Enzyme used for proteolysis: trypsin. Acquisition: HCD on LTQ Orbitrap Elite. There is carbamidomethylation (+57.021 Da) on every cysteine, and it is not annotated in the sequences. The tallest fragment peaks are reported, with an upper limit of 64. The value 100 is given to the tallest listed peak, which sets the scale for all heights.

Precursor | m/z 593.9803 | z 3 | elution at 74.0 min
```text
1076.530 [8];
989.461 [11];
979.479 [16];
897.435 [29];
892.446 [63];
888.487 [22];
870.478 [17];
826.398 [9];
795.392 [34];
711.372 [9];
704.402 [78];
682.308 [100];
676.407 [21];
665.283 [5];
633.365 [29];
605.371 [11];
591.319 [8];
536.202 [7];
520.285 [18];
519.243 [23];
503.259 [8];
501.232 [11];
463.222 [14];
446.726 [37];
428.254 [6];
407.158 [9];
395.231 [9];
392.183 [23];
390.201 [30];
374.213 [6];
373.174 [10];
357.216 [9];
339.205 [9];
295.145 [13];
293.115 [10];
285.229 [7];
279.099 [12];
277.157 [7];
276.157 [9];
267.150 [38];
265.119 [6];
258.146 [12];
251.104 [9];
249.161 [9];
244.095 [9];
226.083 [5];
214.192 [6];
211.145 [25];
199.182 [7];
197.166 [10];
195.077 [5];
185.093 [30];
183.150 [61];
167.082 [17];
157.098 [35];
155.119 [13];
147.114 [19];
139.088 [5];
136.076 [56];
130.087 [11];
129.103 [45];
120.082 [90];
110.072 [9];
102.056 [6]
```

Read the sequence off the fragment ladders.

The uncharged mass of the precursor at m/z 593.9803 (3+) is 1778.919 Da.

Here is the y series, read from the C-terminus and starting from water plus a proton (19.018):
y1 147.114: +128.096 = K
y2 276.157: +129.043 = E
y3 390.201: +114.044 = N
y4 519.243: +129.042 = E
y5 682.308: +163.065 = Y
y6 795.392: +113.084 = L/I
y7 892.446: +97.054 = P
y8 979.479: +87.033 = S
y9 1076.530: +97.051 = P
Subtract the last y ion from the whole peptide (MH+): 703.40 = a stretch that the mass alone does not identify

b series, read from the N-terminus, starting from a proton (1.007):
b ion 357.216: +356.209 = a stretch that the mass alone does not identify
b ion 520.285: +163.069 = Y
b ion 633.365: +113.080 = L/I
b ion 704.402: +71.037 = A
b ion 888.487: +184.085 = a gap consistent with P + S

Result: (356.209 Da)YLAPSPLYENEK, incomplete where a mass is shown. L = Leu or Ile.

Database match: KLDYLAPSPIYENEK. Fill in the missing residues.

356.209 Da is KLD, whose residues add up to 356.206.
The peptide's calculated mass is 1778.909 Da.

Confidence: very strong
Interpreted peaks:
m/z 102.056: E immonium
m/z 129.103: y1-H2O
m/z 130.087: y1-NH3
m/z 136.076: Y immonium
m/z 147.114: y1
m/z 157.098: internal PS-CO
m/z 167.082: internal PS-H2O
m/z 183.150: internal PI-CO
m/z 185.093: internal PS
m/z 211.145: internal PI
m/z 214.192: a2
m/z 226.083: internal EN-H2O
m/z 244.095: internal EN
m/z 249.161: internal YL-CO
m/z 251.104: internal DY-CO
m/z 258.146: y2-H2O
m/z 265.119: internal YE-CO
m/z 276.157: y2
m/z 277.157: internal YL
m/z 279.099: internal DY
m/z 293.115: internal YE
m/z 339.205: b3-H2O
m/z 357.216: b3
m/z 373.174: y3-NH3
m/z 390.201: y3
m/z 392.183: internal LDY
m/z 395.231: internal PSPI
m/z 407.158: internal YEN
m/z 446.726: y7++
m/z 463.222: internal DYLA
m/z 501.232: y4-H2O
m/z 519.243: y4
m/z 520.285: b4
m/z 536.202: internal YENE
m/z 605.371: a5
m/z 633.365: b5
m/z 665.283: y5-NH3
m/z 676.407: a6
m/z 682.308: y5
m/z 704.402: b6
m/z 795.392: y6
m/z 870.478: b8-H2O
m/z 888.487: b8
m/z 892.446: y7
m/z 979.479: y8
m/z 1076.530: y9